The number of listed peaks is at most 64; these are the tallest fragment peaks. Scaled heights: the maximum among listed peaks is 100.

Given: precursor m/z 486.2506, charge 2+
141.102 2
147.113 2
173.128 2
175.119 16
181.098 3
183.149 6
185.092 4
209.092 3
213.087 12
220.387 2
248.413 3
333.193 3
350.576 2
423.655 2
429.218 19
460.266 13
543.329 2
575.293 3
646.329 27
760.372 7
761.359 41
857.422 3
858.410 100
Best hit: IPDAN(deam)WVR 99%
PTMs: deamidation on N5 | Chemical formula: C44H66N12O13 | Theoretical neutral mass: 970.4872 Da | Error: -0.6 ppm | Bond coverage: 6 of 7 | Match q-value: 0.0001
Fragment matches: y1 at 175.12; a2 at 183.15; internal PD-CO at 185.09; internal PD at 213.09; y3 at 460.27; y4 at 575.29; y5 at 646.33; y6 at 761.36; y7 at 858.41

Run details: The analysed material came from Caenorhabditis elegans. Experimental condition: material: whole worm lysate, RNA bait pulldown; time: gravid adult; medium: NGM plates with E. coli HB101. The protease used was trypsin. MS/MS acquired on Q Exactive. Peaks come from MaxQuant's processed lists, in which most multiply charged fragments are given as 1+.